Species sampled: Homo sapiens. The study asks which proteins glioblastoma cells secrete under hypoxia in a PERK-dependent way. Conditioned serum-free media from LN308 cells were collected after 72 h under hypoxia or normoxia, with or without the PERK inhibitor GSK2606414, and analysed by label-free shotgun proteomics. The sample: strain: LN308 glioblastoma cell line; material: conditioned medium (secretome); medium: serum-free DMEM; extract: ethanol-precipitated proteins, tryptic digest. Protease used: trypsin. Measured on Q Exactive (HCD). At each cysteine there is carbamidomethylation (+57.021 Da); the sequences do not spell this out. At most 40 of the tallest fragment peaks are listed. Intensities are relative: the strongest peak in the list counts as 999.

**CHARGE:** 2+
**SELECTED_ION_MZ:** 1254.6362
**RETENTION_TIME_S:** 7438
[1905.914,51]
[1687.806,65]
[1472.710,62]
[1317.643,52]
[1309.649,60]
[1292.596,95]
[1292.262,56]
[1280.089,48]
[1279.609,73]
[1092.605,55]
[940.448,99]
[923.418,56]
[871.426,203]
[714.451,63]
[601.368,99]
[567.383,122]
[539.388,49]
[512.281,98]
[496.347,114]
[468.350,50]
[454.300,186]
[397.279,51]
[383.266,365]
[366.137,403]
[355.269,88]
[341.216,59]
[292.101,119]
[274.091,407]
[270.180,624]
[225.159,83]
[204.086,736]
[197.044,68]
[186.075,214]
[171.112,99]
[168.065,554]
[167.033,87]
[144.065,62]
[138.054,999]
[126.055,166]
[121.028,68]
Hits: no reliable match
Neutral mass: 2507.258 Da